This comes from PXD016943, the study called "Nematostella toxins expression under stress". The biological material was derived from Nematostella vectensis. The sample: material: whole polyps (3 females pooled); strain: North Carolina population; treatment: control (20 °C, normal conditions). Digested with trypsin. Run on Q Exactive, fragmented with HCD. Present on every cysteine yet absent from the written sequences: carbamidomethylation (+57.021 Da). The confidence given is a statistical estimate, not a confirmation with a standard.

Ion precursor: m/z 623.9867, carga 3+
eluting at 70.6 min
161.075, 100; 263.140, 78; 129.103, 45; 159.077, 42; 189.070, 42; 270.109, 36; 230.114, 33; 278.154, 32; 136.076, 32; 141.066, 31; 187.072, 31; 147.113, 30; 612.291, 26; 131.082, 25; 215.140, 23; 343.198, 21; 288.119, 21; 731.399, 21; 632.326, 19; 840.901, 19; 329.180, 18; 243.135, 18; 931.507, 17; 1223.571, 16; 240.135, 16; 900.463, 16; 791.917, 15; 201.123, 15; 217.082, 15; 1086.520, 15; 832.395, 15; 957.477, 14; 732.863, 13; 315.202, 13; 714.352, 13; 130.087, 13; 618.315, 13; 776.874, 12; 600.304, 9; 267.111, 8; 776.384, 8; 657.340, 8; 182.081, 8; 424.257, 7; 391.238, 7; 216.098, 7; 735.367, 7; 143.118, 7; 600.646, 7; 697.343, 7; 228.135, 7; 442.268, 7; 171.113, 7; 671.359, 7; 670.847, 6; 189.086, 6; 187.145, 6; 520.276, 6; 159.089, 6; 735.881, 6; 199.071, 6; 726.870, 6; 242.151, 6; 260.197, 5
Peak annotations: 131.082 a2, 141.066 b2-H2O, 159.077 b2, 263.140 y2, 270.109 b3-H2O, 288.119 b3, 391.238 y3, 520.276 y4, 600.304 y15^3, 618.315 parent-NH3^3, 657.340 y5, 670.847 y11^2, 697.343 y6-NH3, 714.352 y6, 726.870 y12-NH3^2, 735.367 y12^2, 791.917 y13^2, 900.463 b8
Best hit: ASELEKELQQGHEKPF
How sure: 0.99
Mods: none; Calculated mass: 1868.9268 Da; Mass error: +6.1 ppm; Share of listed intensity explained: 30%; Backbone bonds with an ion: 11 of 15; Protein match: alanine transaminase (NEMVEDRAFT_v1g236165, A7T0S1); Position in protein: 44-59; Protein's organism: Nematostella vectensis; Neutral mass: 1868.938 Da; Specificity: one end was not made by the enzyme; Order not fixed by the main ion series: K6-L8, P15-F16